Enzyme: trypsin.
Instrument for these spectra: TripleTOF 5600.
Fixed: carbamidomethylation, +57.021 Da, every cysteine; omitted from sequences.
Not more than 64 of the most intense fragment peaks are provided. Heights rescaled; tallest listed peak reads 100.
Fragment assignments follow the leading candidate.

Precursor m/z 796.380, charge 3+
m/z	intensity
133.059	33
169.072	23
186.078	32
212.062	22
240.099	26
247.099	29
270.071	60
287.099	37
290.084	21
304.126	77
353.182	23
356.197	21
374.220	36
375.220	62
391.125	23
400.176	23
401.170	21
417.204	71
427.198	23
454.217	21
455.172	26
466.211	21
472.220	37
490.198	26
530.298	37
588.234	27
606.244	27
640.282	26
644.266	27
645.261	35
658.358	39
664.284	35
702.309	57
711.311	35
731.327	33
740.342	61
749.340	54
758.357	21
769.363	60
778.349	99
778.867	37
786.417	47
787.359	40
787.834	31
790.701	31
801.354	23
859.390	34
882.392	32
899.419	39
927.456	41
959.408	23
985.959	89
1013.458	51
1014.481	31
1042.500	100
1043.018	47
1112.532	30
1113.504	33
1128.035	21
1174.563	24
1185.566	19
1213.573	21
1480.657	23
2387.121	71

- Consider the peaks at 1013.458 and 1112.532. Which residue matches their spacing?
  That is a gap of 99.074, so it matches valine (V) (residue mass 99.068).

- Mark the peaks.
  133.06 → y1+
304.13 → y3+
417.20 → y4+
530.30 → y5+
658.36 → y6+
786.42 → y7+
1174.56 → y10+
401.17 → b4+
472.22 → b5+
899.42 → b9+
1013.46 → b10+
1112.53 → b11+
1213.57 → b12+
287.10 → y3-NH3+
400.18 → y4-NH3+
882.39 → b9-NH3+
790.70 → parent-NH3+++
2387.12 → parent+
391.13 → TCE internal
490.20 → VTCE internal

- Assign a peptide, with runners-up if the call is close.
  GQNTAGQEINVTCEVQQLLGNN 99%

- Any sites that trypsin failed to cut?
  There are none.